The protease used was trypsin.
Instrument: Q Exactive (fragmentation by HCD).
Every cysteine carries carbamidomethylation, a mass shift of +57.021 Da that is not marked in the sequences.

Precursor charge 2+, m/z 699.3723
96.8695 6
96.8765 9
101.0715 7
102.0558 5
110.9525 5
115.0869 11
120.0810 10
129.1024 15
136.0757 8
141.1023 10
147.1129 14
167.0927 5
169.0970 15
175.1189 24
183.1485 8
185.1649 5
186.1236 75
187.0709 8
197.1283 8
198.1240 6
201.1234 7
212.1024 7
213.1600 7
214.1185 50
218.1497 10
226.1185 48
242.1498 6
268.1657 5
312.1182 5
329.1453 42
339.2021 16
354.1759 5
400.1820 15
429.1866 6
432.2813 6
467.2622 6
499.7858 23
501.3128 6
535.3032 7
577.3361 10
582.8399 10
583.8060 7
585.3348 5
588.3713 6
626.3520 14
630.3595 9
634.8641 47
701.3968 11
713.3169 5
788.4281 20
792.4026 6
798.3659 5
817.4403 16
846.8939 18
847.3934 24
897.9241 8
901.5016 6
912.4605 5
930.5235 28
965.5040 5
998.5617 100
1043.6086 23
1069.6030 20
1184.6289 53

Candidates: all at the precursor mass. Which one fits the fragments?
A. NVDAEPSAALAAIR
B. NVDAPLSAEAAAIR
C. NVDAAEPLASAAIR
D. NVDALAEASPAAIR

B, sequence NVDAPLSAEAAAIR. In terms of matched b and y ions, the counts are 10 for A, 14 for B, 9 for C and 9 for D.

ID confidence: almost certain
Assigned peaks: 102.0558 immonium E, 141.1023 internal-AP-CO, 169.0970 internal-AP, 175.1189 y1, 186.1236 a2, 187.0709 internal-DA, 201.1234 internal-LS, 214.1185 b2, 312.1182 b3-NH3, 329.1453 b3, 400.1820 b4, 499.7858 y10 2+, 501.3128 y5, 535.3032 y11 2+, 583.8060 y12-H2O 2+, 630.3595 y6, 701.3968 y7, 788.4281 y8, 901.5016 y9, 998.5617 y10, 1069.6030 y11, 1184.6289 y12